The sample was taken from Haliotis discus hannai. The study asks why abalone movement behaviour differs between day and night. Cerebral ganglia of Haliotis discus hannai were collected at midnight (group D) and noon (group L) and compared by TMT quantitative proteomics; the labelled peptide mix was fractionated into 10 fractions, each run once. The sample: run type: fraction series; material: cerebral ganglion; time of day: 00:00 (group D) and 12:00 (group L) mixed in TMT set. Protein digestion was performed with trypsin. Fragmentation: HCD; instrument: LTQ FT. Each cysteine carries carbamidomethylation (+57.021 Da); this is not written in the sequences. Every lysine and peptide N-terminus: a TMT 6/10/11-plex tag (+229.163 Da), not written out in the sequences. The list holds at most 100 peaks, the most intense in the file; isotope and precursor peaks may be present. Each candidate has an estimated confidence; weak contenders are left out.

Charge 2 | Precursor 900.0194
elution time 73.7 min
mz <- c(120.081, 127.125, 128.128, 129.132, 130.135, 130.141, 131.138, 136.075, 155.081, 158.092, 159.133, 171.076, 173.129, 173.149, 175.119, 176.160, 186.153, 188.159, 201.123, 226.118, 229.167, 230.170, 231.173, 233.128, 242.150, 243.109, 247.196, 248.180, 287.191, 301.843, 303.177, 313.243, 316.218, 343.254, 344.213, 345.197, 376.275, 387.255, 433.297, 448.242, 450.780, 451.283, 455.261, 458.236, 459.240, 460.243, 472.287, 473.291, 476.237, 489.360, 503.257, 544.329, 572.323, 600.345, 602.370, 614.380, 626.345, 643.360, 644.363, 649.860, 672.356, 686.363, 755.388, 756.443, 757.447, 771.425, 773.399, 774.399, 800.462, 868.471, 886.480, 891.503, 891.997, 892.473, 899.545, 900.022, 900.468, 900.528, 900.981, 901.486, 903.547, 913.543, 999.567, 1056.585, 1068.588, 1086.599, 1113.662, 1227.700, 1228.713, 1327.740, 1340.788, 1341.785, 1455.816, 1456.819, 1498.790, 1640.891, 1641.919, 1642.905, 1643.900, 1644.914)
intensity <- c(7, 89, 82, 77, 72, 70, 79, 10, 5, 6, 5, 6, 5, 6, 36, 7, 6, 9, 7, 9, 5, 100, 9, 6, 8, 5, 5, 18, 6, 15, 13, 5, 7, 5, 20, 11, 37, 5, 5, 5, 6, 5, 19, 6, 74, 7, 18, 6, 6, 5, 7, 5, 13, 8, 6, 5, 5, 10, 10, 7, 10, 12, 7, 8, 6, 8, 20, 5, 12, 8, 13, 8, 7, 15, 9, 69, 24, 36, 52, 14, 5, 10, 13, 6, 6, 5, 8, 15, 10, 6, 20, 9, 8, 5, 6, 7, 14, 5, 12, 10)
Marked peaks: 175.119 y1; 472.287 y4; 600.345 y5; 800.462 y7; 913.543 y8; 1113.662 y10; 1227.700 y11; 1340.788 y12; 1455.816 y13; 344.213 b1; 459.240 b2; 572.323 b3; 686.363 b4; 773.399 b5; 886.480 b6; 999.567 b7; 1086.599 b8; 1327.740 b10; 158.092 y1-NH3; 455.261 y4-NH3; 755.388 b5-H2O; 868.471 b6-H2O; 1068.588 b8-H2O; 316.218 a1; 544.329 a3; 891.503 prec-NH3++; 173.129 internal-SI-CO; 201.123 internal-SI; 226.118 internal-QP; 242.150 internal-LQ; 230.170 intact tag; 127.125 reporter; 128.128 reporter; 129.132 reporter; 130.135 reporter; 130.141 reporter; 131.138 reporter; 231.173 intact tag 13C; 460.243 b2 13C; 473.291 y4 13C; 774.399 b5 13C; 1228.713 y11 13C; 1341.785 y12 13C; 1456.819 y13 13C
Hits:
#1 NDINSIISLQPSLR	0.99
PTMs: only the fixed ones
Error: +5.1 ppm
Bond coverage: 11 of 13
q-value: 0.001
Source protein: Superoxide dismutase (A0A5K5D8C7)
Probable co-eluting peptide: IRDLEAELEAEQR (2+, m/z 900.99): 303.177 y2; 503.257 y4; 614.380 b3; 1056.585 b7; 1498.790 b11